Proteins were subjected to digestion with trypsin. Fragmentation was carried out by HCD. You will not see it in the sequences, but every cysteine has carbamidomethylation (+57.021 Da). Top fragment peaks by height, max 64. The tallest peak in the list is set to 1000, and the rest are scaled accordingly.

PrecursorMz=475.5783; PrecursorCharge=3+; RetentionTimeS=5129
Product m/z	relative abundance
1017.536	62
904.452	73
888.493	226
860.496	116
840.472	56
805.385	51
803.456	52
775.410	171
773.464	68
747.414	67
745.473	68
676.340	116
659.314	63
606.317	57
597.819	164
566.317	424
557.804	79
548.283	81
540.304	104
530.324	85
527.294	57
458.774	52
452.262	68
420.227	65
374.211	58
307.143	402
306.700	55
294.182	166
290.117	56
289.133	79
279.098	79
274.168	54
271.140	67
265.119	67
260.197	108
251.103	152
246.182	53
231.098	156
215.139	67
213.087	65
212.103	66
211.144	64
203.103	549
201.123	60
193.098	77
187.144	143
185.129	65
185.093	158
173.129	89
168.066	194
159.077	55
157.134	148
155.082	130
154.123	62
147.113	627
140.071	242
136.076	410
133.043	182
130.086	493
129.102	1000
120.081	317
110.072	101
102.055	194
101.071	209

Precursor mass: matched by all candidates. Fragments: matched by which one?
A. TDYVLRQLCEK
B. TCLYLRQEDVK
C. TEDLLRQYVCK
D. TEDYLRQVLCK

Choice D, TEDYLRQVLCK. In terms of matched b and y ions, the counts are 1 for A, 2 for B, 5 for C and 8 for D.

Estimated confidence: 0.99
Matched peaks:
101.071	immonium Q
102.055	immonium E
129.102	y1-18
130.086	y1-17
133.043	immonium C(cam)
136.076	immonium Y
147.113	y1
203.103	a2
213.087	b2-18
231.098	b2
289.133	y2-18
290.117	y2-17
307.143	y2
420.227	y3
458.774	y7(2+)
540.304	y8(2+)
548.283	int DYLR
597.819	y9(2+)
803.456	y6